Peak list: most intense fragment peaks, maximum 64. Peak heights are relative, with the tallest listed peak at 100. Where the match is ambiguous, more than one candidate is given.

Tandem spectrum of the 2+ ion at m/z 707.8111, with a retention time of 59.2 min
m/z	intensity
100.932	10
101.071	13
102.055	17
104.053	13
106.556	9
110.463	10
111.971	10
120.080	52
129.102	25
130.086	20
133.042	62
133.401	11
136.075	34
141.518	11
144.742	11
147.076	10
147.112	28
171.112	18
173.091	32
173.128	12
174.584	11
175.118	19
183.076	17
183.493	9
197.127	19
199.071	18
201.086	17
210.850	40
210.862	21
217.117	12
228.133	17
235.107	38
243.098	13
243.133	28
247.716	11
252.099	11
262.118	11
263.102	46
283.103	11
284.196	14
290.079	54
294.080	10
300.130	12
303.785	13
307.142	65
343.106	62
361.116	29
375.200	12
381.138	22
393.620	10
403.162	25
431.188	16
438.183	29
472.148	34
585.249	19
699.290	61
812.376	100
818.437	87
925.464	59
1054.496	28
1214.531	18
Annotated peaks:
147.11	y1
307.14	y2
438.18	y3
585.25	y4
699.29	y5
812.38	y6
925.46	y7
1054.50	y8
1214.53	y9
201.09	b2
361.12	b3
129.10	y1-18
130.09	y1-17
183.08	b2-18
343.11	b3-18
472.15	b4-18
102.06	a1
173.09	a2
228.13	LN internal
243.13	EI internal
262.12	NF internal
290.08	C[+57.0215]E internal
375.20	LNF internal
403.16	C[+57.0215]EI internal
104.05	immonium M
120.08	immonium F
133.04	immonium C(cam)
Putative peptide: EAC[+57.0215]EILNFMC[+57.0215]K, 0.99
Modified residues: carbamidomethylation on C3 and carbamidomethylation on C10
Calculated mass: 1413.6091 Da

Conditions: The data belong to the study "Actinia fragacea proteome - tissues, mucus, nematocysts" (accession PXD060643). Derived from Actinia fragacea. Cleaved with trypsin. Fragment spectra were generated by HCD and measured on Q Exactive HF.